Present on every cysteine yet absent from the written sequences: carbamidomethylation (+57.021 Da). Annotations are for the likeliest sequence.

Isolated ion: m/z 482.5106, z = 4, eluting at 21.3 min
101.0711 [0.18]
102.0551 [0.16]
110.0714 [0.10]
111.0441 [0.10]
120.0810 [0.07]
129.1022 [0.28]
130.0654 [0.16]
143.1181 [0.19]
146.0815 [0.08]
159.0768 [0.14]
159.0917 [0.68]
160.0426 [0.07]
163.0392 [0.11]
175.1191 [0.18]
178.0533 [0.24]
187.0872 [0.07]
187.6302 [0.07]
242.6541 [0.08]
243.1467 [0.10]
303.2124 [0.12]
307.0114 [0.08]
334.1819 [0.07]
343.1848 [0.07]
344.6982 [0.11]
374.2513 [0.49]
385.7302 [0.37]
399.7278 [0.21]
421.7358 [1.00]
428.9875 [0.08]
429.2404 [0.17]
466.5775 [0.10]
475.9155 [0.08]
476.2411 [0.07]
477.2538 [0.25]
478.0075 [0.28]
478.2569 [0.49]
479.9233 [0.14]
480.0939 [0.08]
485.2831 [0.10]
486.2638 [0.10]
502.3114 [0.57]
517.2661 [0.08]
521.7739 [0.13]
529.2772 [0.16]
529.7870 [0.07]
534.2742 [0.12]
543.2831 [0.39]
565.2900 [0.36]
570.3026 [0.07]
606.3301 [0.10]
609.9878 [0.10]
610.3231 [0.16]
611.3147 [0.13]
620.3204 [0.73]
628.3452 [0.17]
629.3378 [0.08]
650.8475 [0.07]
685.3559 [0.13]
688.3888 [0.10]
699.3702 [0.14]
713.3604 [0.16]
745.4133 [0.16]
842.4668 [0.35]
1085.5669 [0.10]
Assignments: 101.0711 [immonium Q]; 102.0551 [immonium E]; 159.0768 [internal-SA]; 159.0917 [immonium W]; 175.1191 [y1]; 187.6302 [y3++]; 243.1467 [y4-NH3++]; 303.2124 [y2]; 334.1819 [b6-H2O++]; 343.1848 [b6++]; 344.6982 [y5++]; 374.2513 [y3]; 399.7278 [b7++]; 421.7358 [y7++]; 428.9875 [y15++++]; 429.2404 [y15++++ M+1]; 475.9155 [b13+++]; 477.2538 [y8-H2O++]; 478.0075 [p-H2O++++]; 478.2569 [p-NH3++++]; 485.2831 [y4-NH3]; 486.2638 [y8++]; 502.3114 [y4]; 521.7739 [y9++]; 529.2772 [internal-DREK]; 534.2742 [b10-H2O++]; 543.2831 [b10++]; 565.2900 [y10++]; 609.9878 [y16+++]; 610.3231 [b5-H2O]; 611.3147 [b5-NH3]; 620.3204 [b12++]; 628.3452 [b5]; 685.3559 [b6]; 688.3888 [y5]; 713.3604 [b13++]; 745.4133 [y6]; 842.4668 [y7]; 1085.5669 [b10]
Call: VDREKGLSAEPGWQAKR [99%]
Elemental formula: C83H135N27O26
Calculated mass: 1926.0072 Da
Precursor error: +3.2 ppm
Share of listed intensity explained: 75%
Bond coverage: 14 of 16
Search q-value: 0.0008
Source protein: Chromogranin-A (CHGA, P10645)
Residues: 211-227
Species: Homo sapiens

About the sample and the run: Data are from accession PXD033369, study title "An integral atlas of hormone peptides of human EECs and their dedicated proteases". The sample was obtained from Homo sapiens. Recorded for this sample: genotype: CPE knockout. The peptides were not produced by a protease digestion step. Data acquired on Orbitrap Exploris 480.